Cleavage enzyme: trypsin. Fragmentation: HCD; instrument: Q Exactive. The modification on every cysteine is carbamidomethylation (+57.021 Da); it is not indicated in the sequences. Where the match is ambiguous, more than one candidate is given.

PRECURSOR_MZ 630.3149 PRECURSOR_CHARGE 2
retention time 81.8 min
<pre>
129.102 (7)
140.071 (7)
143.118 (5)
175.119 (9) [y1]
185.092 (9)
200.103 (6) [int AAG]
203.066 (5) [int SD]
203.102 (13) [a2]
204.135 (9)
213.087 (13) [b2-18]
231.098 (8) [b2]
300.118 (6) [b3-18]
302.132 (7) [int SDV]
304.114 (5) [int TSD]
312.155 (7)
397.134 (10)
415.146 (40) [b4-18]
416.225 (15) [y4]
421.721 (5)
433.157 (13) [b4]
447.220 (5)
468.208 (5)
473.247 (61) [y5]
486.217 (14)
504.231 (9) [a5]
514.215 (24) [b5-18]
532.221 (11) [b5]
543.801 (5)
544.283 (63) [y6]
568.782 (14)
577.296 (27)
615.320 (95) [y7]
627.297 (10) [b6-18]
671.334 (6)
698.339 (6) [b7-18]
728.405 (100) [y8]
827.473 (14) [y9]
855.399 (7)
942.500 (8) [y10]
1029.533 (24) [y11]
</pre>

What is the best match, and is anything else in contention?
{"ETSDVLAAGPGSR": "very strong"}

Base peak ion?
Peak m/z 728.405 -> y8: the last 8 residues (LAAGPGSR), charge 1+.